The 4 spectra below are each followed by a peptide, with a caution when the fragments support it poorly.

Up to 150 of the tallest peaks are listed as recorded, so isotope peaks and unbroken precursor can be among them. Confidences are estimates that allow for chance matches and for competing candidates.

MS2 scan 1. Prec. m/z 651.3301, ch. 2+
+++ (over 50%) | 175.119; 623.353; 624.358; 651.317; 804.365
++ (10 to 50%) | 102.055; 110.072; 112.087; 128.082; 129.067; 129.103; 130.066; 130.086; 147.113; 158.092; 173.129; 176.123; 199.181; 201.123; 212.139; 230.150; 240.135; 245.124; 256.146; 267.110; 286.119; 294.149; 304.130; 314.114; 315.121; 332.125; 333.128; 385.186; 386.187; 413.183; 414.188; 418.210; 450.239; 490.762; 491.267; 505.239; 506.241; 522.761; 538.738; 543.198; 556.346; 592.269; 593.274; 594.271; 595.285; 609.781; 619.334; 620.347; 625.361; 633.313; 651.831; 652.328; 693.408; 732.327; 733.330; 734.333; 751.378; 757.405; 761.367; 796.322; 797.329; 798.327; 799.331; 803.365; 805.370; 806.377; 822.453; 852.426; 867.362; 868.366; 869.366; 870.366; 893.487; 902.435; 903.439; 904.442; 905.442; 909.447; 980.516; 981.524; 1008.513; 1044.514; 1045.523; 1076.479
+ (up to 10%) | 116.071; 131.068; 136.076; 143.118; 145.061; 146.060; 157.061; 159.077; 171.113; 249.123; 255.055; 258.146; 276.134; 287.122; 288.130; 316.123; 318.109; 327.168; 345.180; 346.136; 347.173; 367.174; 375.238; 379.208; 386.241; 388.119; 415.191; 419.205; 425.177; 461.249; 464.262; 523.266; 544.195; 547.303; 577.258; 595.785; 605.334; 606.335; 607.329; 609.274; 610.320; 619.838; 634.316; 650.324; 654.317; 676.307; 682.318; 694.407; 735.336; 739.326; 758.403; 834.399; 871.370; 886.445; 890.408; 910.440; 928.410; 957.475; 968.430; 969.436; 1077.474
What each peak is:
147.113,y(1)
294.149,y(2)
450.239,y(4)
620.347,y(6)
757.405,y(7)
379.208,y(7)²⁺
886.445,y(8)
957.475,y(9)
1044.514,y(10)
522.761,y(10)²⁺
145.061,b(2)
258.146,b(3)
345.180,b(4)
682.318,b(7)
852.426,b(9)
909.447,b(10)
1008.513,b(11)
129.103,y(1)-H2O
130.086,y(1)-NH3
386.241,y(4)-CH4SO
556.346,y(6)-CH4SO
693.408,y(7)-CH4SO
822.453,y(8)-CH4SO
893.487,y(9)-CH4SO
490.762,y(10)-CH4SO²⁺
240.135,b(3)-H2O
327.168,b(4)-H2O
834.399,b(9)-H2O
230.150,a(3)
980.516,a(11)
619.334,precursor-CH4SO²⁺
425.177,int. SAEH
102.055,imm(E)
110.072,imm(H)
491.267,y(10)-CH4SO²⁺ iso1
523.266,y(10)²⁺ iso1
619.838,precursor-CH4SO²⁺ iso1
694.407,y(7)-CH4SO iso1
758.403,y(7) iso1
981.524,a(11) iso1
1045.523,y(10) iso1
Interpretation: GSISAEHGLGVM(ox)K (confidence 99%)

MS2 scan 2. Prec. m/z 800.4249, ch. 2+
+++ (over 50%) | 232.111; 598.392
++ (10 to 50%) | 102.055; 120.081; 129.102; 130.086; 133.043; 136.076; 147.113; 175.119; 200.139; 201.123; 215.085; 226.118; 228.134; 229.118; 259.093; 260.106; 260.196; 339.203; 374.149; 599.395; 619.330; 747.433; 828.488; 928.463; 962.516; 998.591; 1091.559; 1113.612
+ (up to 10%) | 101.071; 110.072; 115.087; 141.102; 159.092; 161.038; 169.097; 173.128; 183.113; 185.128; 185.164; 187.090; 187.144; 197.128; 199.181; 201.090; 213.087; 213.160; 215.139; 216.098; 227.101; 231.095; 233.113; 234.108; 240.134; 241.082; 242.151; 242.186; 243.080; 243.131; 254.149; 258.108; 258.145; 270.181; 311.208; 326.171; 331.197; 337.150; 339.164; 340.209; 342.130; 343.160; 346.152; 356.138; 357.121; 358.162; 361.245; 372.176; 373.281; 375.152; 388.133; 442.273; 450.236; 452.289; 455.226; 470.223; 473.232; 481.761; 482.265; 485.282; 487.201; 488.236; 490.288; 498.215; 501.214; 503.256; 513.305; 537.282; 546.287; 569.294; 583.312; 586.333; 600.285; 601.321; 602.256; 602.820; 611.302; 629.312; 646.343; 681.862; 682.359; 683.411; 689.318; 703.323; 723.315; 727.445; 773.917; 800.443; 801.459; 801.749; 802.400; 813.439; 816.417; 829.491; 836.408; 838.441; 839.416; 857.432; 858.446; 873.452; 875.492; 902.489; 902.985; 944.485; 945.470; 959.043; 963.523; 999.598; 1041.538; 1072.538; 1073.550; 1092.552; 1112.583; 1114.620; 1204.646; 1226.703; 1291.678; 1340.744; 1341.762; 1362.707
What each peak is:
147.113,y(1)
260.196,y(2)
373.281,y(3)
598.392,y(5)
828.488,y(7)
998.591,y(9)
1113.612,y(10)
1226.703,y(11)
1340.744,y(12)
260.106,b(2)
374.149,b(3)
602.256,b(5)
129.102,y(1)-H2O
130.086,y(1)-NH3
242.186,y(2)-H2O
356.138,b(3)-H2O
357.121,b(3)-NH3
133.043,a(1)
232.111,a(2)
346.152,a(3)
339.203,int. PQI
343.160,int. NLD
452.289,int. PQIL
101.071,imm(Q)
102.055,imm(E)
233.113,a(2) iso1
340.209,int. PQI iso1
375.152,b(3) iso1
599.395,y(5) iso1
829.491,y(7) iso1
999.598,y(9) iso1
1114.620,y(10) iso1
Interpretation: C(cam)VNLDGLTEPQILK (confidence 99%)

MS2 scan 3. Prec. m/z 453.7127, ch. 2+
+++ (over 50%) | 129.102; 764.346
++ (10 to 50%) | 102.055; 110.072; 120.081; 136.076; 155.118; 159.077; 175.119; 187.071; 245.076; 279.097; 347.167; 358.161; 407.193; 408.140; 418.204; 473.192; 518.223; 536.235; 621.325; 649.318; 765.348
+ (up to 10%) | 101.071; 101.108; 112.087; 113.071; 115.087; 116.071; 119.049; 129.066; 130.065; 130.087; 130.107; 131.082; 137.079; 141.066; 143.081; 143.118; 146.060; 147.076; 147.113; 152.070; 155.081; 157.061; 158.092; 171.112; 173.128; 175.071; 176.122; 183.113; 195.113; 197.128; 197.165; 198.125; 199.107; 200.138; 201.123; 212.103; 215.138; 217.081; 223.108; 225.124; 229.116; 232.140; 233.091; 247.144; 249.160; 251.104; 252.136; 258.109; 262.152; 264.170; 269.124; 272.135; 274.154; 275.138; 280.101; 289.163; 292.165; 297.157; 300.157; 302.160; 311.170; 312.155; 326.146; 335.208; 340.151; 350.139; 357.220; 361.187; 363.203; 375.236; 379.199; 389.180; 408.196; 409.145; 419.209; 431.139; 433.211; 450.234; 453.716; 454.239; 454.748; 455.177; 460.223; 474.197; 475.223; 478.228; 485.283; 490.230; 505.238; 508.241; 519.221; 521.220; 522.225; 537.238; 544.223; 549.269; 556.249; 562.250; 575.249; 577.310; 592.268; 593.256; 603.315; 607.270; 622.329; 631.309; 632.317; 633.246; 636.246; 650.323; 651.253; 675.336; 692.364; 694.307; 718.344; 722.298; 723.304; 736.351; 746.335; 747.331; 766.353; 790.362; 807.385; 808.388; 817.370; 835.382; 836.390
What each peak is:
175.119,y(1)
262.152,y(2)
363.203,y(3)
549.269,y(5)
275.138,y(5)²⁺
229.116,b(2)
358.161,b(3)
473.192,b(4)
544.223,b(5)
158.092,y(1)-NH3
340.151,b(3)-H2O
201.123,a(2)
102.055,imm(E)
112.087,imm(R-NH3)
176.122,y(1) iso1
474.197,b(4) iso1
Interpretation: LDEDATSR (confidence 55%) / DALEAEMK (confidence 10%)
Different peptides fit this precursor.

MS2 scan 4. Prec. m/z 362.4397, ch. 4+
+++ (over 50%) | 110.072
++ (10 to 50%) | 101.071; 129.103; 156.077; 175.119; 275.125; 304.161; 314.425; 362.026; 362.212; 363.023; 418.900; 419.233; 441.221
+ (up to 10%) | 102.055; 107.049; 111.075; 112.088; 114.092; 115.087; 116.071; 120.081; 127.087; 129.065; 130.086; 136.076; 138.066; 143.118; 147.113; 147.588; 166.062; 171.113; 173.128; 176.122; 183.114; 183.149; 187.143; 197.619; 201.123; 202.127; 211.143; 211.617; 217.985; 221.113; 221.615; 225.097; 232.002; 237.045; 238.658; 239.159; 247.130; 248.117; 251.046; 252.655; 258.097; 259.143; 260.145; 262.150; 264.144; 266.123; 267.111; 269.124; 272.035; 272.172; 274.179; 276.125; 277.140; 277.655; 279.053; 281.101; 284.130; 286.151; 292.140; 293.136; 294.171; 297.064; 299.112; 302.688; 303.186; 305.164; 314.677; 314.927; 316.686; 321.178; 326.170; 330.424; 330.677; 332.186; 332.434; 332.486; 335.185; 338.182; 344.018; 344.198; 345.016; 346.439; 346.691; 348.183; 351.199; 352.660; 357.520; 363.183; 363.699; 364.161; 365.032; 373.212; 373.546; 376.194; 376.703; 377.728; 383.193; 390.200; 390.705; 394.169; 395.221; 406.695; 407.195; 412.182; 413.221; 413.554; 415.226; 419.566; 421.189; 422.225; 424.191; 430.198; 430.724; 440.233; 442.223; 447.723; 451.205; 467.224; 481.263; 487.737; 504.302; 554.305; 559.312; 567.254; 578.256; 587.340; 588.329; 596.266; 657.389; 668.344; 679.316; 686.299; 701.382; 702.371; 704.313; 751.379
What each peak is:
175.119,y(1)
304.161,y(2)
441.221,y(3)
221.113,y(3)²⁺
554.305,y(4)
277.655,y(4)²⁺
668.344,y(5)
440.233,y(10)³⁺
330.424,y(10)⁴⁺
348.183,y(11)⁴⁺
129.065,b(2)
266.123,b(3)
422.225,b(4)
211.617,b(4)²⁺
316.686,b(6)²⁺
390.200,b(7)²⁺
286.151,y(2)-H2O
424.191,y(3)-NH3
751.379,y(6)-CH4SO
248.117,b(3)-H2O
101.071,a(2)
346.439,precursor-CH4SO⁴⁺
183.149,int. PI-CO
211.143,int. PI
504.302,int. HRPI
102.055,imm(E)
110.072,imm(H)
112.088,imm(R-NH3)
111.075,imm(H) iso1
176.122,y(1) iso1
221.615,y(3)²⁺ iso1
305.164,y(2) iso1
330.677,y(10)⁴⁺ iso1
346.691,precursor-CH4SO⁴⁺ iso1
390.705,b(7)²⁺ iso1
442.223,y(3) iso1
Interpretation: GAHRPIM(ox)NLHER (confidence 99%)

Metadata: The sample material stems from Arabidopsis thaliana. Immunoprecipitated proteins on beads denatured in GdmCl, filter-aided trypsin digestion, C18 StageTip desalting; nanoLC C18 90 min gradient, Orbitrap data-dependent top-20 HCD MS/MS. The protease here was trypsin. Setup: Q Exactive HF-X, HCD.